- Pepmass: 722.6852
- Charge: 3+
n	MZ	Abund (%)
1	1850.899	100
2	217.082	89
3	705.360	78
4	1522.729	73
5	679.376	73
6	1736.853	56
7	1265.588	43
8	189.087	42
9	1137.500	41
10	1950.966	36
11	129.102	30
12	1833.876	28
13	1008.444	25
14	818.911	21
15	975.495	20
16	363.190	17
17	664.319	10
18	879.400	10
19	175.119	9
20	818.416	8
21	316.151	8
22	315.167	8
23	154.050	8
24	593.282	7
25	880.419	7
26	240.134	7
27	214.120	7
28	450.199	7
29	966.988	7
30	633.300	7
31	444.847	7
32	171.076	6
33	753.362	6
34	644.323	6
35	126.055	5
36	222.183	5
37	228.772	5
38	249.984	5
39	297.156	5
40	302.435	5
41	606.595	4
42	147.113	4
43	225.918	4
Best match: SEVNTLGSIKEESQATESEK (99%)
PTMs: none
Formula: C88H148N24O39
Explained intensity: 69%
Residues whose order the peaks leave open: S1-E2, G7-I9, S13-Q14, T16-E17, S18-E19
Assigned peaks: 147.113 y1, 363.190 y3, 593.282 y5, 664.319 y6, 879.400 y8, 1008.444 y9, 1137.500 y10, 1265.588 y11, 633.300 y11(2+), 1522.729 y14, 818.416 y15(2+), 1736.853 y16, 1850.899 y17, 975.495 y18(2+), 217.082 b2, 316.151 b3, 644.323 b6, 129.102 y1-H2O, 753.362 y14-NH3(2+), 1833.876 y17-NH3, 966.988 y18-NH3(2+), 189.087 a2, 214.120 VN internal, 297.156 VNT-H2O internal, 315.167 VNT internal

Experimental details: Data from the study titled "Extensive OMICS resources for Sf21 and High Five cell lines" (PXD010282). Species in the dataset: Spodoptera frugiperda and Trichoplusia ni. Sample conditions: strain: High Five; material: cells; extract: tryptic peptides, high pH reversed-phase prefractionated; method: MaxQuant Andromeda peak list, HCD FTMS. Enzyme used for proteolysis: trypsin. The peak lists were processed by MaxQuant, which moves fragments of known charge to their 1+ m/z.